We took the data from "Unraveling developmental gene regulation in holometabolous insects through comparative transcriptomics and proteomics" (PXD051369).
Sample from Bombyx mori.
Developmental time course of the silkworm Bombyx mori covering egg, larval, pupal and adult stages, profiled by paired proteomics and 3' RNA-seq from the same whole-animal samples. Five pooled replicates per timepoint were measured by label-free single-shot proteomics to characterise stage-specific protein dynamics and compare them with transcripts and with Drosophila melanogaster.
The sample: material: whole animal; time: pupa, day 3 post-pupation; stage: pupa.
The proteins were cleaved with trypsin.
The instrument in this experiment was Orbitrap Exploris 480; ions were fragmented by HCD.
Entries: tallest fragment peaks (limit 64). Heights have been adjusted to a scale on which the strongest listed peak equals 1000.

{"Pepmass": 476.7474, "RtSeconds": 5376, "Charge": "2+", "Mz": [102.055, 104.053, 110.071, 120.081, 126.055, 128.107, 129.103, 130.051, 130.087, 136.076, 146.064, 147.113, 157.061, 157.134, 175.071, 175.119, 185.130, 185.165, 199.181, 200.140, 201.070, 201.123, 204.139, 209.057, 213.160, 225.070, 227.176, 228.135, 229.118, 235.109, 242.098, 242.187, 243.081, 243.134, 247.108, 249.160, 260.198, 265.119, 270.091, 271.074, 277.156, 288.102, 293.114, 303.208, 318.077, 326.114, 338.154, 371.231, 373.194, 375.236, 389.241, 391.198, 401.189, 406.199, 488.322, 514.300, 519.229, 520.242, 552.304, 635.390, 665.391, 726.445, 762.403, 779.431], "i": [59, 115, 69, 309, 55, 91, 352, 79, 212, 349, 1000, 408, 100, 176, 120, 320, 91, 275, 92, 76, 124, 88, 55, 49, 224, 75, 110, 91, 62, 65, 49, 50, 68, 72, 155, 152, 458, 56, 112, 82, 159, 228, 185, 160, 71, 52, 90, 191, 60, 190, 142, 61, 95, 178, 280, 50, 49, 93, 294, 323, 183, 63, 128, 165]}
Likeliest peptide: [Acetyl]-MNLYELK [highly likely, 85%]
Modifications: acetylation on the N-terminus
Monoisotopic mass: 951.4736 Da
Intensity explained: 58%
Bonds covered: 6 of 6
From protein: Proteasome subunit beta (732999, Q1HPR0)
Species: Bombyx mori
Precursor neutral mass: 951.480 Da
Stretches of unproven order: none
Peak assignments: 147.113 (y1), 260.198 (y2), 389.241 (y3), 552.304 (y4), 665.391 (y5), 779.431 (y6), 288.102 (b2), 401.189 (b3), 129.103 (y1-H2O), 130.087 (y1-NH3), 242.187 (y2-H2O), 371.231 (y3-H2O), 762.403 (y6-NH3), 270.091 (b2-H2O), 271.074 (b2-NH3), 146.064 (a1), 373.194 (a3), 200.140 (NL-CO internal), 228.135 (NL internal), 243.134 (EL internal), 249.160 (LY-CO internal), 265.119 (YE-CO internal), 277.156 (LY internal), 293.114 (YE internal), 391.198 (NLY internal), 406.199 (LYE internal), 520.242 (NLYE internal), 102.055 (imm. E), 104.053 (imm. M), 136.076 (imm. Y)